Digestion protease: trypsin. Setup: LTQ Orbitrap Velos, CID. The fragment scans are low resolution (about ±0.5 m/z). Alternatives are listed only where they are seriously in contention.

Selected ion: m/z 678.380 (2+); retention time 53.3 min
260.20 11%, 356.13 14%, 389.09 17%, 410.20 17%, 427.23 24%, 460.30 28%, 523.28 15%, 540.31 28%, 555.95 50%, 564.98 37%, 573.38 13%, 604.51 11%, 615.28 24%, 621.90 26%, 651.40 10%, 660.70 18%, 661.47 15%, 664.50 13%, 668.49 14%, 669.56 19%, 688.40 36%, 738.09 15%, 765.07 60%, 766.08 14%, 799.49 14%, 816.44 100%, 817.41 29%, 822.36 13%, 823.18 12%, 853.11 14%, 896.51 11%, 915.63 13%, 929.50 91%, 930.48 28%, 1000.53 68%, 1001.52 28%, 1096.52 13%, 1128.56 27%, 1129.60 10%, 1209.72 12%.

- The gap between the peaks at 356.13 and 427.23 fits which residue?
  The gap equals 71.10 and corresponds to alanine (A), which has a residue mass of 71.04.

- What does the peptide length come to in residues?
  Length: 12 residues.

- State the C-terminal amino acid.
  Lysine, written K.

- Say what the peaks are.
  y2 at 260.20; b3 at 356.13; y3 at 389.09; b4-17 at 410.20; b4 at 427.23; y4 at 460.30; b5-17 at 523.28; b5 at 540.31; y10-18^2 at 555.95; y10^2 at 564.98; y5 at 573.38; y11^2 at 621.90; b6-17 at 651.40; b6 at 668.49; parent-18^2 at 669.56; y6 at 688.40; y7-17 at 799.49; y7 at 816.44; y7+i at 817.41; b8 at 896.51; y8 at 929.50; y8+i at 930.48; y9 at 1000.53; y9+i at 1001.52; b10 at 1096.52; y10 at 1128.56; y10+i at 1129.60; b11 at 1209.72

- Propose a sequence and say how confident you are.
  1. LNQAIQDIAELK	99%

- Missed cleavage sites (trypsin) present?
  None present.

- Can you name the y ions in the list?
  y2, y3, y4, y5, y6, y7, y8, y9, y10 and y11.